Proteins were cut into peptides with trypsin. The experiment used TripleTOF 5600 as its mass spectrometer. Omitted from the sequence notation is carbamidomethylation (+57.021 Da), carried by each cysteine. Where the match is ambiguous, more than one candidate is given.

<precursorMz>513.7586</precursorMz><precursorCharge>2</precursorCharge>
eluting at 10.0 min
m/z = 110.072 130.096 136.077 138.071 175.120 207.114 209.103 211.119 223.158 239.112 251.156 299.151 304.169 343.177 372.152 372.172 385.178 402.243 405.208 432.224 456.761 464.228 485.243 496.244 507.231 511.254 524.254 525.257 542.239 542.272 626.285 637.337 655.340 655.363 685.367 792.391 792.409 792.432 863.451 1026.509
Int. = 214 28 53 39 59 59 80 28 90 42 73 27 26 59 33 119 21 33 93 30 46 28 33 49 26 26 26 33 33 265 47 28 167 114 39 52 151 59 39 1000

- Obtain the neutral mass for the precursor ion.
  In daltons, 1025.503, from (m/z − 1.00728) × 2.

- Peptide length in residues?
  Peptide length = 8 residues.

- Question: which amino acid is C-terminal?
  Arginine, R.

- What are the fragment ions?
  1026.509 (precursor), 542.272 (y4), 110.072 (immonium H), 792.409 (y6), 372.172 (b3), 655.363 (y5), 405.208 (y3), 175.120 (y1), 207.114 (a2), 136.077 (immonium Y), 863.451 (y7), 485.243 (b4), 525.257 (y4-NH3), 432.224 (y7(2+)), 637.337 (y5-H2O), 304.169 (y2), 524.254 (y4-H2O)

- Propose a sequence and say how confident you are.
  YAHLHTER [99%]

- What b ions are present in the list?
  b3 and b4.

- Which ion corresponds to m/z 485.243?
  m/z 485.243 represents b4, namely the first 4 residues (YAHL), charge 1+.